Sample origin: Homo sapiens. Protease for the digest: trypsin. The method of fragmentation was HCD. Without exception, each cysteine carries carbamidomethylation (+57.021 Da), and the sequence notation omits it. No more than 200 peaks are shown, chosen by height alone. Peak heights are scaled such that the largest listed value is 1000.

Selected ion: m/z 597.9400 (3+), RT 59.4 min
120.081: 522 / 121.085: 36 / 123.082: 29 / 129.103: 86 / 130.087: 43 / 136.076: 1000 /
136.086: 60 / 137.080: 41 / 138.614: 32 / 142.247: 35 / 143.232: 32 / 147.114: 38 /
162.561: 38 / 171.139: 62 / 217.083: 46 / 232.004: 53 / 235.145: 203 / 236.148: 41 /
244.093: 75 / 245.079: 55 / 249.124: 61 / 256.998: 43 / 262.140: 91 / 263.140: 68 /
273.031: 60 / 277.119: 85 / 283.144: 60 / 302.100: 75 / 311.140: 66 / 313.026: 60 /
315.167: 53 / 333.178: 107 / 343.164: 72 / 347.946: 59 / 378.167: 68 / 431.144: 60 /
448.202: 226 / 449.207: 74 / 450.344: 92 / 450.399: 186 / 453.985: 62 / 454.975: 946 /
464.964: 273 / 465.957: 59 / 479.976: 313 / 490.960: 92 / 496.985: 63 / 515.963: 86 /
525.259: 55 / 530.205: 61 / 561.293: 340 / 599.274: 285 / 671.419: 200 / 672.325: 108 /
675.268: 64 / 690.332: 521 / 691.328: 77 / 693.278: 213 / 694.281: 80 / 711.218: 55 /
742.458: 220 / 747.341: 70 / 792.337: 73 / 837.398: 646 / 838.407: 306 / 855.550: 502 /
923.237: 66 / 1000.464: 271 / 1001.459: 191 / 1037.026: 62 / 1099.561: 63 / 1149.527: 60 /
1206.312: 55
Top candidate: YVDEGEVYFELDADK
Conf.: 99%
Mods: none | Elemental formula: C81H114N16O30 | Monoisotopic mass: 1790.7887 Da | Explained intensity: 56% | Taxon: Homo sapiens | Observed mass: 1790.798 Da | Order not fixed by the main ion series: Y1-V2, E4-E6
Peak annotations:
120.081 immonium F
121.085 immonium F M+1
129.103 y1-H2O
130.087 y1-NH3
136.076 immonium Y
137.080 immonium Y M+1
147.114 y1
217.083 internal-DE-CO
235.145 a2
236.148 a2 M+1
245.079 internal-DE
249.124 internal-FE-CO
262.140 y2
263.140 b2
277.119 internal-FE
283.144 internal-YF-CO
302.100 internal-DEG
311.140 internal-YF
315.167 y3-H2O
333.178 y3
378.167 b3
431.144 internal-DEGE
448.202 y4
449.207 internal-GEVY
561.293 y5
672.325 y6-H2O
675.268 b6-H2O
690.332 y6
693.278 b6
694.281 b6 M+1
792.337 b7
837.398 y7
838.407 y7 M+1
1000.464 y8
1001.459 y8 M+1